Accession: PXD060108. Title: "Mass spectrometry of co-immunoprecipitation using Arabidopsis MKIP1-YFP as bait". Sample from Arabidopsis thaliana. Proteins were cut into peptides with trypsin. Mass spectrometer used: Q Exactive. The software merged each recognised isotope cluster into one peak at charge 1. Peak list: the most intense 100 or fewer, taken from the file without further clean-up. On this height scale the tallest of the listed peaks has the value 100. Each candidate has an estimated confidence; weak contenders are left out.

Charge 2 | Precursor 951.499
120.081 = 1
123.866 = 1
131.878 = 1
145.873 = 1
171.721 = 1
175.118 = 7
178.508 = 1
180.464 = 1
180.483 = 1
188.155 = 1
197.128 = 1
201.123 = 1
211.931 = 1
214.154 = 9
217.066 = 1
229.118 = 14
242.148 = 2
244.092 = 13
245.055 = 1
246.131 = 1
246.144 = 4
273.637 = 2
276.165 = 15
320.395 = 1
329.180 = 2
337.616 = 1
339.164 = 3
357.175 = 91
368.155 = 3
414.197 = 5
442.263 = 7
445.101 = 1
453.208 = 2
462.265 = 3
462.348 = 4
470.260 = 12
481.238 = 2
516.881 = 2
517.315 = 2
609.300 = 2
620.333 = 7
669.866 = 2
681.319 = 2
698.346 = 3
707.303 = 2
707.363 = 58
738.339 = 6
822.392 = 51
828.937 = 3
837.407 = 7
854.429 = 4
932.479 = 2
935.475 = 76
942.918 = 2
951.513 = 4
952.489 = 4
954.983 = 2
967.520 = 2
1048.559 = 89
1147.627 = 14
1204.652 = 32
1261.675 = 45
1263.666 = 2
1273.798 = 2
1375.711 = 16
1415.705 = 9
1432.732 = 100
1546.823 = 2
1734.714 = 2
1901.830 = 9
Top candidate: LDQIGNGGVIIDSGTSVTR (99%)
Modifications: none | Chemical formula: C79H136N24O30 | Theoretical neutral mass: 1900.9854 Da | Bond coverage: 15 of 18 | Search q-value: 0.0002 | Order not shown by the fragments: L1-D2, G14-T15, S16-V17
Marked peaks: 1432.732 [y15], 357.175 [b3], 1048.559 [y10], 935.475 [y9], 707.363 [y7], 822.392 [y8], 1261.675 [y13], 1204.652 [y12], 1375.711 [y14], 276.165 [y2], 229.118 [b2], 1147.627 [y11], 244.092 [int. DQ], 470.260 [b4], 214.154 [int. QI-28], 1415.705 [y15-17], 175.118 [y1], 837.407 [b9-17], 442.263 [a4], 620.333 [y6], 738.339 [b8-17], 414.197 [int. DQIG], 854.429 [b9], 339.164 [b3-18], 698.346 [b7], 462.265 [y4], 242.148 [int. QI], 329.180 [a3], 681.319 [b7-17], 967.520 [b10], 201.123 [a2]